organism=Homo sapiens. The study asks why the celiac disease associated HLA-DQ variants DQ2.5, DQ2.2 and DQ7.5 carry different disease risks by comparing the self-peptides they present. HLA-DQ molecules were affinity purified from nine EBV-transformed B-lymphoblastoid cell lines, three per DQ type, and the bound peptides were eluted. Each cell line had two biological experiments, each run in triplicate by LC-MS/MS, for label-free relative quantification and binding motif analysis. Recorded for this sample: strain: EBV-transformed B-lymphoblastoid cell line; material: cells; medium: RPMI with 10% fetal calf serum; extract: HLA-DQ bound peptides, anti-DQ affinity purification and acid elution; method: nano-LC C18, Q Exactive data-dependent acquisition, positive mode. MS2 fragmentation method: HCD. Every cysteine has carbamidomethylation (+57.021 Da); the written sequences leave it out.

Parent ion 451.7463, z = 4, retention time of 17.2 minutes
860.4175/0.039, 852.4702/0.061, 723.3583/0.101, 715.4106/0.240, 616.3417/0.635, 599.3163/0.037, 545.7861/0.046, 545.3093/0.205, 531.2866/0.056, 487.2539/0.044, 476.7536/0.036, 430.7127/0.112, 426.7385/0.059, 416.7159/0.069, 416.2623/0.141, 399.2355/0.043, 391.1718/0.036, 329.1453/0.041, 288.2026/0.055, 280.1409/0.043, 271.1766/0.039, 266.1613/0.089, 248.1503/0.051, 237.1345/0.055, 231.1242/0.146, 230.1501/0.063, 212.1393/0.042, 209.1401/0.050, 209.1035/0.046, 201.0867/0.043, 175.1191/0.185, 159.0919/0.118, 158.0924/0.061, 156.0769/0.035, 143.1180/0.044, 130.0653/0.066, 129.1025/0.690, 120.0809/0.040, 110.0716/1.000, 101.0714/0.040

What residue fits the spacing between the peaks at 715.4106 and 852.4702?
The difference is 137.0596, which corresponds to histidine (H), residue mass 137.0589.

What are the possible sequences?
  TKHKWEAAHVAEQLR: 0.98

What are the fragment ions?
m/z 101.0714: Q immonium
m/z 110.0716: H immonium
m/z 158.0924: y1-NH3
m/z 159.0919: W immonium
m/z 175.1191: y1
m/z 201.0867: int. EA
m/z 209.1035: int. AH
m/z 209.1401: int. HV-CO
m/z 212.1393: b2-H2O
m/z 230.1501: b2
m/z 237.1345: int. HV
m/z 266.1613: int. KH
m/z 271.1766: y2-NH3
m/z 280.1409: int. AAH
m/z 288.2026: y2
m/z 329.1453: int. AEQ
m/z 399.2355: y3-NH3
m/z 416.2623: y3
m/z 426.7385: y7^2
m/z 476.7536: b8^2
m/z 545.3093: y4
m/z 599.3163: y5-NH3
m/z 616.3417: y5
m/z 715.4106: y6
m/z 852.4702: y7